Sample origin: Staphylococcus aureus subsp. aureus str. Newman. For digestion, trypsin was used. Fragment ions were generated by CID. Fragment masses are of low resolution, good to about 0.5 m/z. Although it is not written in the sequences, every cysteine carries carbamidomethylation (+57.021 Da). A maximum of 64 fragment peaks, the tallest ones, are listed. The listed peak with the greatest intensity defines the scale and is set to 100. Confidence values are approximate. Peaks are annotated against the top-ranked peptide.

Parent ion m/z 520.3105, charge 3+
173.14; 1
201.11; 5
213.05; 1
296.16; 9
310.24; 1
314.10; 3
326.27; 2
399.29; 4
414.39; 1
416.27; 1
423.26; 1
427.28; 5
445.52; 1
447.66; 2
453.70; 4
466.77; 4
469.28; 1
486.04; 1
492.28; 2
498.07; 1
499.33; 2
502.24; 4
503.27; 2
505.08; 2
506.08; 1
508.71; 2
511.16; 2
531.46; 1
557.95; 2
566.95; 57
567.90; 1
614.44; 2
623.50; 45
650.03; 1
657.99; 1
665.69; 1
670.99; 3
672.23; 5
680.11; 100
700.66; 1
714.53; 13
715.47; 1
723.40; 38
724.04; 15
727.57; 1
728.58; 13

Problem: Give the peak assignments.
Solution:
  466.77 y8++
  566.95 y10++ +SI
  623.50 y11++ +I
  680.11 y12++ +L
  453.70 y12+++
  723.40 y13++ +S
  201.11 b2+ +IS
  314.10 b3+ +L
  427.28 b4+ +I
  670.99 y12-H2O++
  296.16 b3-H2O+
  714.53 b7+ or y13-H2O++

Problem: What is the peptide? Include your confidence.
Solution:
  ISLISISNTVDKIR (near certain)

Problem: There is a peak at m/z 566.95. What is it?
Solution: mz=566.95; ion=y10++; description=the last 10 residues (SISNTVDKIR), charge 2+

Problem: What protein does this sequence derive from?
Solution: Proline dipeptidase (NWMN_1434, A0A0H3KCW8), residues 111 to 124.

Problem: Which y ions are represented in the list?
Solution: y8, y10, y11, y12 and y13.

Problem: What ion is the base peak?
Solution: Assignment for m/z 680.11: y12++, i.e. the last 12 residues (LISISNTVDKIR), charge 2+.